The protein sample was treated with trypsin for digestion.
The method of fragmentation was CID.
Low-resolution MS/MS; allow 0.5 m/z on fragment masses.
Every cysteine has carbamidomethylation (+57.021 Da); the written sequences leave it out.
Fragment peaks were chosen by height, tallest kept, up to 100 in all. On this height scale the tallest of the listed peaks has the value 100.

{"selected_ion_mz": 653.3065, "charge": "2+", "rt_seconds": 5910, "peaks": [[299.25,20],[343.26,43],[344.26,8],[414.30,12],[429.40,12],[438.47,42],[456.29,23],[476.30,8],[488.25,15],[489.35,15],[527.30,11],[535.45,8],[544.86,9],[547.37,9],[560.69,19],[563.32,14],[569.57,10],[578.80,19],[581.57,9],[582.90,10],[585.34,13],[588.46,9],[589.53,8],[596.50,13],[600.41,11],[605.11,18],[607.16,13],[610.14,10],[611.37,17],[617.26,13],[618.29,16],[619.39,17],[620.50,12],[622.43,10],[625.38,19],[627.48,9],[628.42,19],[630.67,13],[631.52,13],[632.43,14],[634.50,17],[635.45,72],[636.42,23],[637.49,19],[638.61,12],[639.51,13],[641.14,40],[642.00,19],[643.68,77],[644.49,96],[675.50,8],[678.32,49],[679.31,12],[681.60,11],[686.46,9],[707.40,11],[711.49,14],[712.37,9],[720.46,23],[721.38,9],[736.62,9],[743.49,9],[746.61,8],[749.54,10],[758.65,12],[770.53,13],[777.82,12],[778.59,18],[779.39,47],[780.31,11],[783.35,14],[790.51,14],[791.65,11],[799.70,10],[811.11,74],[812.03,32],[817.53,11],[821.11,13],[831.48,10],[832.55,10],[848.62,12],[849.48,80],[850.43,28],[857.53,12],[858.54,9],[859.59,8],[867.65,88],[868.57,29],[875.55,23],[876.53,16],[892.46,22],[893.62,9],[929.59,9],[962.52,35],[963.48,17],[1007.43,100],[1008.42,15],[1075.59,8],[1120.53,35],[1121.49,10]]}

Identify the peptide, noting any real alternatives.
NAIDLTDSWDR [high, 99%]

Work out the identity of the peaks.
b3 = 299.25 | b4 = 414.30 | y3 = 476.30 | b5 = 527.30 | y4 = 563.32 | y10++ = 596.50 | b6-NH3 = 611.37 | b6 = 628.42 | p-H2O++ = 644.49 | y5 = 678.32 | y5 M+1 = 679.31 | y6 = 779.39 | y6 M+1 = 780.31 | y7 = 892.46 | y7 M+1 = 893.62 | y8 = 1007.43 | y8 M+1 = 1008.42 | y9 = 1120.53 | y9 M+1 = 1121.49

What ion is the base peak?
m/z 1007.43 is y8: the last 8 residues (DLTDSWDR), charge 1+.

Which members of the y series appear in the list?
y3, y4, y5, y6, y7, y8, y9 and y10.